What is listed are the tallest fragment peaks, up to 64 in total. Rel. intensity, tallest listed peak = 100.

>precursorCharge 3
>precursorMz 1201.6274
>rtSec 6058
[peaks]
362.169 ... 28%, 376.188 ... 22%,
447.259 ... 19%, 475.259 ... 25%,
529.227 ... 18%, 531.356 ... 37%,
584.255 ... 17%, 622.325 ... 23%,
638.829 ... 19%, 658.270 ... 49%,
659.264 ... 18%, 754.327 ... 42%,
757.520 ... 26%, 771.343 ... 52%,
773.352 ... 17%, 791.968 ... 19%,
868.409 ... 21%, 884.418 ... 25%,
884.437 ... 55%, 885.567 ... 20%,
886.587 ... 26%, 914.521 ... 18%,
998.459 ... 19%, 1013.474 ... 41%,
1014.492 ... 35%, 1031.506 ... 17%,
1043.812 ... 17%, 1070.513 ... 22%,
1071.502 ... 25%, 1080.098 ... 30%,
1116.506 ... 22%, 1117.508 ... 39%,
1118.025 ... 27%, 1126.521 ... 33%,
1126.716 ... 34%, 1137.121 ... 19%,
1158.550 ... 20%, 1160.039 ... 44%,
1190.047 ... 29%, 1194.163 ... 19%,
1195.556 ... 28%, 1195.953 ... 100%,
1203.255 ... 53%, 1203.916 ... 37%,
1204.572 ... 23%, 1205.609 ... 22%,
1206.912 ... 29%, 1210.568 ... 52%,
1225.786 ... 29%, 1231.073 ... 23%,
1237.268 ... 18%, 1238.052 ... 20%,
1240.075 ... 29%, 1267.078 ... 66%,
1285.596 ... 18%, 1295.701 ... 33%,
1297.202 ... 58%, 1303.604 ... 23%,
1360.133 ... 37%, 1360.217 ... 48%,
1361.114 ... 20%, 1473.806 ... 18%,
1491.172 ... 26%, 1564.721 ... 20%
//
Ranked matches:
1) IDNADELLEGFLDGFKDENNQVQLQLLTAIVK 90%
Modified residues: none | Molecular formula: C160H256N40O54 | Precursor mass error: +2.4 ppm | Share of listed intensity explained: 35% | Bond coverage: 12 of 31 | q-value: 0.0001
Peak assignments: 1195.95 -> parent-NH3^3, 884.44 -> b8, 771.34 -> b7, 658.27 -> b6, 1360.22 -> y24^2, 754.33 -> b7-NH3, 1013.47 -> b9, 531.36 -> y5, 1126.72 -> y10, 1295.70 -> y23^2, 1225.79 -> y11, 757.52 -> y7, 1070.51 -> b10, 376.19 -> internal FLD, 1116.51 -> b20-H2O^2, 885.57 -> y8, 1137.12 -> y20^2, 529.23 -> b5

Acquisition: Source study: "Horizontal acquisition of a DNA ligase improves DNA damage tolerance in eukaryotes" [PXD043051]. Taxon: Adineta vaga. The sample: material: whole animal soluble protein extract. The proteins underwent trypsin digestion. Note that the instrument was timsTOF Pro.